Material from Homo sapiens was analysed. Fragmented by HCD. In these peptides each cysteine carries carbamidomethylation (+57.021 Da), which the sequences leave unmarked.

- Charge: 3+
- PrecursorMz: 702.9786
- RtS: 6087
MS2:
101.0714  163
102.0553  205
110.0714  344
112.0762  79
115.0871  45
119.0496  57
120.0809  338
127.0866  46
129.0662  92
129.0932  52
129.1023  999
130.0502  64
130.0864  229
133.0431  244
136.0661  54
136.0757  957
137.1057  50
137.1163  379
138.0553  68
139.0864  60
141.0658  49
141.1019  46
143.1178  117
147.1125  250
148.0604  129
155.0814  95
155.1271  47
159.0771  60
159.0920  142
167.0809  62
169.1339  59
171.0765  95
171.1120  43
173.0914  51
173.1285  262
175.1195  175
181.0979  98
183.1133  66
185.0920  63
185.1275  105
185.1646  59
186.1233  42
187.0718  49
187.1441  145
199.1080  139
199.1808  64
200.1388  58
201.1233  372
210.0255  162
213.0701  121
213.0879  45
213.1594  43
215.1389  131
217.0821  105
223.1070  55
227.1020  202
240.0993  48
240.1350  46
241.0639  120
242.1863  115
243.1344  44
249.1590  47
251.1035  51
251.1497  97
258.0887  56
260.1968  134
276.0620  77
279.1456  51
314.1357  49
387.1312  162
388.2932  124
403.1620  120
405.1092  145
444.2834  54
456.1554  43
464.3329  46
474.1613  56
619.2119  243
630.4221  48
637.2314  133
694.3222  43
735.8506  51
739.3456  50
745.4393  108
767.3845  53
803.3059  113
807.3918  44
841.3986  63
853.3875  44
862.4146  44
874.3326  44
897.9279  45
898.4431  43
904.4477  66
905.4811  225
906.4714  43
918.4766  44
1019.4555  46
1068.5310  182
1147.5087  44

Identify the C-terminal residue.
K (lysine).

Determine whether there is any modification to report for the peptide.
Yes, the peptide has oxidation on M9.

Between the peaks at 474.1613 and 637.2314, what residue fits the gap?
Observed difference: 163.0701. Matching residue: tyrosine (Y). Residue mass: 163.0633.

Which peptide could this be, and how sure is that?
1. CPESYPSAM(+15.99)YCDELKLK 0.99

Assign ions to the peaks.
mz,ion
147.1125,y(1)
260.1968,y(2)
388.2932,y(3)
630.4221,y(5)
745.4393,y(6)
905.4811,y(7)
1068.5310,y(8)
735.8506,y(12)++
258.0887,b(2)
387.1312,b(3)
474.1613,b(4)
637.2314,b(5)
129.1023,y(1)-H2O
130.0864,y(1)-NH3
242.1863,y(2)-H2O
456.1554,b(4)-H2O
619.2119,b(5)-H2O
803.3059,b(7)-H2O
874.3326,b(8)-H2O
133.0431,a(1)
314.1357,internal PES
403.1620,internal PSAM(+15.99)
405.1092,internal CDE
102.0553,immonium E
136.0757,immonium Y